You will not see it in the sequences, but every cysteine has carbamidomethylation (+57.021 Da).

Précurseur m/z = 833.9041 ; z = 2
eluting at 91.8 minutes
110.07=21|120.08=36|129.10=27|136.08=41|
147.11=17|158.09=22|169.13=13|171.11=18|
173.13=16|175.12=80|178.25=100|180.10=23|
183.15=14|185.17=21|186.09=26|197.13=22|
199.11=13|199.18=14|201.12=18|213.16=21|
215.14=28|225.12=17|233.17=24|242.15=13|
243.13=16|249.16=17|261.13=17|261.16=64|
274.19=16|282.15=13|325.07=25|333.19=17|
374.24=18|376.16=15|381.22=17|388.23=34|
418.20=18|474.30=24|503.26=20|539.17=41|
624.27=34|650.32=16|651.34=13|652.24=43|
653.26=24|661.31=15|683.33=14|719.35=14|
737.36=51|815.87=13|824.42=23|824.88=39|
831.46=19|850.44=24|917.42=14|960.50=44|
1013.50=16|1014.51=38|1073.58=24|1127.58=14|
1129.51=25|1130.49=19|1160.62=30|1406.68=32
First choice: LM[+15.9949]DMSIEELDLSVR - very high, 99%
Elemental formula: C69H119N17O26S2
Precursor error: -1.0 ppm
Explained intensity: 25%
Backbone bonds with an ion: 9 of 13
Order taken from the database: L1-M2, E8-D10, L11-S12
Labelled peaks: 175.12 = y1 | 274.19 = y2 | 474.30 = y4 | 831.46 = y7 | 960.50 = y8 | 1073.58 = y9 | 1160.62 = y10 | 1406.68 = y12 | 261.13 = b2 | 376.16 = b3 | 158.09 = y1-NH3 | 197.13 = b2-CH4SO | 1129.51 = b10-CH4SO | 824.88 = p-H2O 2+

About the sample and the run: The biological material was derived from Moorella thermoacetica ATCC 39073. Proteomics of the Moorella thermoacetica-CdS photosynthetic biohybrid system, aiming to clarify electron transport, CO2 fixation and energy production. Conditions of this sample: strain: ATCC 39073. Digestion: trypsin. Spectra were recorded on Orbitrap Fusion Lumos using HCD fragmentation.